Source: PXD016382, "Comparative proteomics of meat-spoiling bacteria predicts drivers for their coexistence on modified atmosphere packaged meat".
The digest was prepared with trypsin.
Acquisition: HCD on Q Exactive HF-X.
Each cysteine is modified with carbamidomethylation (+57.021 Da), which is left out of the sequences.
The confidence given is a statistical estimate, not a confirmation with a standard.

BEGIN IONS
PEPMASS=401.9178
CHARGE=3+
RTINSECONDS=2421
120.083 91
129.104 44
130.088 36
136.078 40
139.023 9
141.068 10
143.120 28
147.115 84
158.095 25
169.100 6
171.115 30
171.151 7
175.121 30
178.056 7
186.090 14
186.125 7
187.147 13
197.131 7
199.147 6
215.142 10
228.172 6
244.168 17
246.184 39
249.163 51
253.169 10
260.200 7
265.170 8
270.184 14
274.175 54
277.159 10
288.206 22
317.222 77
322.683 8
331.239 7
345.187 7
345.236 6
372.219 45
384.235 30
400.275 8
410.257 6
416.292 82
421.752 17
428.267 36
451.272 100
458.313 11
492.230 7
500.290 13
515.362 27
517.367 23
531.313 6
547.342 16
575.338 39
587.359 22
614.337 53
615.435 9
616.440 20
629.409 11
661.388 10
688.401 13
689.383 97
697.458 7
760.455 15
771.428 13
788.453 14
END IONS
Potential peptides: {"LRGTFNVVAVK": 0.50, "IRGTFNVVAVK": 0.50}
Leucine and isoleucine cannot be told apart here.
Fragment matches for the first candidate:
120.083: immonium F
129.104: y1-18
130.088: y1-17
143.120: VA-28 internal
147.115: y1
171.115: VA internal
171.151: VV-28 internal
199.147: VV internal
228.172: y2-18
246.184: y2
253.169: b2-17
270.184: VVA internal
317.222: y3
400.275: a4
410.257: b4-18
416.292: y4
428.267: b4
515.362: y5
547.342: a5
575.338: b5
629.409: y6
661.388: a6
689.383: b6
760.455: a7
771.428: b7-17
788.453: b7